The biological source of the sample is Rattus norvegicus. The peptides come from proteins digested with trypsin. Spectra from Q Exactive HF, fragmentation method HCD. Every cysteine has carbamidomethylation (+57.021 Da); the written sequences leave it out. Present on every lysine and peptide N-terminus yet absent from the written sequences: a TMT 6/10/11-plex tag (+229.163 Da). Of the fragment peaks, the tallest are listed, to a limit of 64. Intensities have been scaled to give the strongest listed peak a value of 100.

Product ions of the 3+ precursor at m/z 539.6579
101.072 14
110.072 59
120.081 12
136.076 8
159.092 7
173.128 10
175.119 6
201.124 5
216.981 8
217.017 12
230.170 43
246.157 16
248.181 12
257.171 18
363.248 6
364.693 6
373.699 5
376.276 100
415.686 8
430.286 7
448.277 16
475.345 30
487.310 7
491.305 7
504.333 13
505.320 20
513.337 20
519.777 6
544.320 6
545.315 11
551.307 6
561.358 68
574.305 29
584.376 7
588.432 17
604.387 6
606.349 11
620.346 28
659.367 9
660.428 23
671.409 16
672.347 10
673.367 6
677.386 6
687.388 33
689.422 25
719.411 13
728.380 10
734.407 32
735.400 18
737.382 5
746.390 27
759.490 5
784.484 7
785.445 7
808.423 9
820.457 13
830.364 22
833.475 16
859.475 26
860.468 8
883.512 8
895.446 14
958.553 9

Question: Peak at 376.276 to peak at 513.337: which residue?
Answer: Subtraction gives 137.061, which matches the residue mass of histidine (H) (137.059).

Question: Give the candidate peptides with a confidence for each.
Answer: GFTAAGVLSAHK
Estimated probability: 0.99

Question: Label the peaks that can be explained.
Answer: y1 (376.276), imm. H (110.072), tag ion (230.170), b6 (734.407), y2 (513.337), y2(2+) (257.171), y4 (671.409), b7 (833.475), imm. F (120.081), b4 (606.349), b5-H2O (659.367), y5 (784.484), y3 (584.376), b5 (677.386)

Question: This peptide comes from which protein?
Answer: Pyrroline-5-carboxylate reductase 2 (Pycr2, Q6AY23), residues 18 to 29.